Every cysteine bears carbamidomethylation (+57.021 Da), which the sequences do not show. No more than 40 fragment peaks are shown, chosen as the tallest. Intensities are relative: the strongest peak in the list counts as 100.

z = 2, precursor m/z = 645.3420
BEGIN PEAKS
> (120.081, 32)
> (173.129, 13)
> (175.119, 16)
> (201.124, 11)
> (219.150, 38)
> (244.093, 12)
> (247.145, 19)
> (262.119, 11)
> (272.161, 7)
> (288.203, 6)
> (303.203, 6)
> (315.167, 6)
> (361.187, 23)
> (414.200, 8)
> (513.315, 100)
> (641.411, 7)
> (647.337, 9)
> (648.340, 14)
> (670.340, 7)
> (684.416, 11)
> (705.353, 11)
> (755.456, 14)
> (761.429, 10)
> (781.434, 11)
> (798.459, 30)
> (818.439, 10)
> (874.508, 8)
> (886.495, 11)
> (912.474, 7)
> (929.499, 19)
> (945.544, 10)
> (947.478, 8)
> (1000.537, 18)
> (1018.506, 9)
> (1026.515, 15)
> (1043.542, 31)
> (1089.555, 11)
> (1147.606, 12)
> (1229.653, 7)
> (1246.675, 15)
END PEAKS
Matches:
* VFNMNK[+43.0058]PGALR - 0.90
Modified residues: carbamylation on K6; Molecular formula: C56H92N18O15S; Precursor error: -1.2 ppm; Share of listed intensity explained: 59%; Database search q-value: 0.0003; Protein: Uridylate kinase (pyrH, A0ABD0BVX8); Observed mass: 1288.669 Da; Order not shown by the fragments: V1-F2, P7-A9
Fragment annotation: 513.315 y5; 219.150 a2; 120.081 imm(F); 1043.542 y9; 798.459 y7; 361.187 b3; 247.145 b2; 929.499 y8; 175.119 y1; 1026.515 y9-NH3; 262.119 internal FN; 684.416 y6; 781.434 y7-NH3; 912.474 y8-NH3; 288.203 y2

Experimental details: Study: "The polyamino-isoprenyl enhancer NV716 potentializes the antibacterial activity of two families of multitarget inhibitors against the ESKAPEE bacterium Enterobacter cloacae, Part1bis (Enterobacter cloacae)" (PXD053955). In terms of species, the sample is from Enterobacter cloacae. Recorded for this sample: strain: ATCC 23355; material: cell lysate; extract: streptavidin enrichment of click-labelled proteins. Digested with trypsin. Source instrument: Q Exactive Plus. The software merged each recognised isotope cluster into one peak at charge 1.